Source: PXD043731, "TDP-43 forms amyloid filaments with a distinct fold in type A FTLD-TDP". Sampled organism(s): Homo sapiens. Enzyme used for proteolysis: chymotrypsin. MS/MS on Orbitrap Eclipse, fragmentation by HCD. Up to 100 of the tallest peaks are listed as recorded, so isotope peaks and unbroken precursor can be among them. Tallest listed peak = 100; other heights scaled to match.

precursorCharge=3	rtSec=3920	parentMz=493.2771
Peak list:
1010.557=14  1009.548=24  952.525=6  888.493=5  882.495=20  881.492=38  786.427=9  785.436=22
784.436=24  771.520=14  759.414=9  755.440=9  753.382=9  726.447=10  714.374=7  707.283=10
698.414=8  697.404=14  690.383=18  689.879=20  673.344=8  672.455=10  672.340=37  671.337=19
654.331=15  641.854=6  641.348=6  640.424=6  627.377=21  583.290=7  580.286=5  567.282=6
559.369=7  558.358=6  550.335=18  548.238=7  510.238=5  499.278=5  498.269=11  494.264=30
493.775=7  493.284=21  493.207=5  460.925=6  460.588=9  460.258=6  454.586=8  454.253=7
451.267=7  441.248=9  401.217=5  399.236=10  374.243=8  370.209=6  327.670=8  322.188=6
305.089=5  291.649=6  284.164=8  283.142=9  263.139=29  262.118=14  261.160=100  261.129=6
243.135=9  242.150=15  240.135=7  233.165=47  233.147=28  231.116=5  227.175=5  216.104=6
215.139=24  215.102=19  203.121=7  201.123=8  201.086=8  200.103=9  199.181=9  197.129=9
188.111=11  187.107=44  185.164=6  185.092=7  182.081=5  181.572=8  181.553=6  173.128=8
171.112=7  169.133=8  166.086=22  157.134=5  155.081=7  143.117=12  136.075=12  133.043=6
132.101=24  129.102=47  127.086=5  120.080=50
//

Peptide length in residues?
Residue count: 14.

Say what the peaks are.
mz,ion
120.080,imm F
136.075,imm Y
169.133,a2
182.081,y1
197.129,b2
370.209,int PGSK
441.248,y7^2
451.267,y3
498.269,int PGSKGA
550.335,y4
641.348,y12^2
641.854,y12^2 isotope
689.879,y13^2
690.383,y13^2 isotope
697.404,y5
784.436,y6
785.436,y6 isotope
881.492,y7
882.495,y7 isotope
952.525,y8
1009.548,y9
1010.557,y9 isotope

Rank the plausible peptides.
{"VPGSKGAPSFVRLY": "very strong"}

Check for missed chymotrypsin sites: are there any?
Yes, 2; the enzyme did not cut after F10 and L13.

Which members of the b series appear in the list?
b2.